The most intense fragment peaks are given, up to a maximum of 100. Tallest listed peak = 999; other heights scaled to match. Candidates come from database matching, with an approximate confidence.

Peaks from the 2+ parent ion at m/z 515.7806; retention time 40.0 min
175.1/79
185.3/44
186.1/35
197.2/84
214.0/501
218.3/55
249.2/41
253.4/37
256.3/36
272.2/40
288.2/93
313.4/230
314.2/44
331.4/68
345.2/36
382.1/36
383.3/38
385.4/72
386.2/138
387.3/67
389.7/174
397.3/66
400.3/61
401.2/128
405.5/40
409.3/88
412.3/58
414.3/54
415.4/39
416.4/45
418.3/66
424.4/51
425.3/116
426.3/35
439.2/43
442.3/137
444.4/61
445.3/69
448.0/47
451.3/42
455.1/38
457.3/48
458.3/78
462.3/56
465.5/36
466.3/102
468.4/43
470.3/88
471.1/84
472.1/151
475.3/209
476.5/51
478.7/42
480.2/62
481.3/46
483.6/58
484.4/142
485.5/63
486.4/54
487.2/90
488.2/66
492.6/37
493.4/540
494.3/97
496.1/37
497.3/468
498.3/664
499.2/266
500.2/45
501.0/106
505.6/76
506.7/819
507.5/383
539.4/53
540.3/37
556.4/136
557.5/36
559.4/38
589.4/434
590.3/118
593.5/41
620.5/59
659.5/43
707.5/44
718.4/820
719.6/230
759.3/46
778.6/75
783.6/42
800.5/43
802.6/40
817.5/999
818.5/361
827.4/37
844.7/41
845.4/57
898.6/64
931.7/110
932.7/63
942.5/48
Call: VNVENGSLAK
Confidence: 99%
Other possibilities: none found
Chemical formula: C43H75N13O16; Calculated monoisotopic mass: 1029.5455 Da; Precursor mass error: +1.1 ppm; Explained intensity: 48%; Bonds covered: 8 of 9; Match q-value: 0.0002; Protein match: Fumarate hydratase class II (fumC, P95331); Protein positions: 60-69; Organism: Myxococcus xanthus; Observed mass: 1029.547 Da
Peak identities: 197.2 b2-NH3+, 214.0 b2+, 218.3 y2+, 313.4 b3+ or y3-H2O+, 331.4 y3+, 409.3 y8++, 414.3 a4+, 418.3 y4+, 424.4 b4-H2O+, 425.3 b4-NH3+, 426.3 b4-NH3+ M+1, 442.3 b4+, 458.3 y5-NH3+, 466.3 y9++, 475.3 y5+, 476.5 y5+ M+1, 506.7 precursor-H2O++, 556.4 b5+, 557.5 b5+ M+1, 589.4 y6+, 590.3 y6+ M+1, 718.4 y7+, 719.6 y7+ M+1, 800.5 y8-NH3+, 817.5 y8+, 818.5 y8+ M+1

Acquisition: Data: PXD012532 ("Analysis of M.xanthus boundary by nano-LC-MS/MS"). The sample was prepared from Myxococcus xanthus DK 1622. The digestion used trypsin. MS2 spectra: CID, acquired on LTQ Orbitrap Velos. Fragment tolerance: 0.5 m/z.